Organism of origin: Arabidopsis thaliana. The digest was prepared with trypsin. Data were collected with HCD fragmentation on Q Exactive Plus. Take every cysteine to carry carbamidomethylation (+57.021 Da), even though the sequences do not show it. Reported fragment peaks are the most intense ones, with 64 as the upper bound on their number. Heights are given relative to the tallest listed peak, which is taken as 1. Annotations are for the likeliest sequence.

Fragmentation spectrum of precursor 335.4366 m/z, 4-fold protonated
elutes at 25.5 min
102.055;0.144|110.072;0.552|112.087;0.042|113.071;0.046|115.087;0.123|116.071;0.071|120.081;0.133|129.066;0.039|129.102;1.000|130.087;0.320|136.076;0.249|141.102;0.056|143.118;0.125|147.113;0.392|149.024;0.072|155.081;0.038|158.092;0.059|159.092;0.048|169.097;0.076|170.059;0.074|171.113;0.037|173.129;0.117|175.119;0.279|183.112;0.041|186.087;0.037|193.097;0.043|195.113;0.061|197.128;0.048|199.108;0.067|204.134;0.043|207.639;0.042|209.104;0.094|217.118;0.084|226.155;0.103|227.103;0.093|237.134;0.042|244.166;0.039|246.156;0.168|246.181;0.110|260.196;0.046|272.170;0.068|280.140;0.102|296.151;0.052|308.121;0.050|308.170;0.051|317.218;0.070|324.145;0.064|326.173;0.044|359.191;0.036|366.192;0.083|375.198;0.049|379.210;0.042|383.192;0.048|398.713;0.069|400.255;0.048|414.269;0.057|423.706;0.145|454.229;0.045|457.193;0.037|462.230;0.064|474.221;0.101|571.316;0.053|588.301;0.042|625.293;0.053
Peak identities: 147.113 [y1 +K], 246.181 [y2 +V], 317.218 [y3 +A], 414.269 [y4 +P], 207.639 [y4^2], 359.191 [b3 +KTE], 474.221 [b4 +D], 398.713 [b7^2 +PKP], 129.102 [y1-H2O], 130.087 [y1-NH3], 457.193 [b4-NH3], 454.229 [b8-H2O^2], 588.301 [b11-NH3^2], 102.055 [E immonium]
Candidate peptides:
- KTEDPKPEPAVK [0.99]
Modifications: none | Theoretical neutral mass: 1337.7191 Da | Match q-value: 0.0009 | Observed mass: 1337.717 Da
Likely interfering peptide: AAHVYSEAR/3 at m/z 335.17, with 175.119 [y1], 246.156 [y2], 280.140 [b3], 375.198 [y3], 379.210 [b4], 462.230 [y4], 625.293 [y5]